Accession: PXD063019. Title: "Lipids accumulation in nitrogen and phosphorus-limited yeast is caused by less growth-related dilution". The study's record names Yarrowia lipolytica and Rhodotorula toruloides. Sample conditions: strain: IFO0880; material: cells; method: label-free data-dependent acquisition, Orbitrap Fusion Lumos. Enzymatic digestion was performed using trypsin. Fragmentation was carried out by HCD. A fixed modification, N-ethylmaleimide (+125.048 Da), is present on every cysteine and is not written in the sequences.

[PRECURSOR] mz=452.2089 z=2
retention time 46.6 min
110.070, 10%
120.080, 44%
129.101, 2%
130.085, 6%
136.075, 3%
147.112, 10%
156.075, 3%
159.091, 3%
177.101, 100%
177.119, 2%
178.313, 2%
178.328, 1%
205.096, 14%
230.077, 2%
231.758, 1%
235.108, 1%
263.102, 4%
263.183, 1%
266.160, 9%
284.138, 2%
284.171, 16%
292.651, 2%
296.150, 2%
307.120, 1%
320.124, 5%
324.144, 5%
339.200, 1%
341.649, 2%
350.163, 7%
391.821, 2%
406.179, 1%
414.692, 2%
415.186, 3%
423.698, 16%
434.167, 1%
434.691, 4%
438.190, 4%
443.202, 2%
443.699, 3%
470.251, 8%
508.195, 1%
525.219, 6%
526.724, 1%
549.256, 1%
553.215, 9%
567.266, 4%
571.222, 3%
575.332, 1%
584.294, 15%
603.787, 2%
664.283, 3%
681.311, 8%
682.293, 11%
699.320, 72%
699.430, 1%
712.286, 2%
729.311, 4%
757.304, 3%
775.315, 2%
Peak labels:
110.070	imm(H)
120.080	imm(F)
129.101	y1-H2O
130.085	y1-NH3
147.112	y1
159.091	imm(W)
177.101	a2
205.096	b2
230.077	int. DN
235.108	int. FD-CO
263.102	int. FD
266.160	y2-H2O
284.138	y4-NH3 2+
284.171	y2
292.651	y4 2+
296.150	int. WH-CO
320.124	b3
324.144	int. WH
341.649	y5-NH3 2+
350.163	y5 2+
414.692	y6-H2O 2+
415.186	y6-NH3 2+
423.698	y6 2+
434.167	b4
438.190	int. NWH
443.202	parent-H2O 2+
443.699	parent-NH3 2+
470.251	y3
553.215	int. DNWH
567.266	y4-NH3
584.294	y4
681.311	y5-H2O
682.293	y5-NH3
699.320	y5
729.311	a6
757.304	b6
Candidate: GFDNWHK
Estimated confidence: confident
Alternatives: -
Mods: none | Calculated monoisotopic mass: 902.4035 Da | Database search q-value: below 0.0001 | Peptide ends: one end was not made by the enzyme | Residues whose order the peaks leave open: none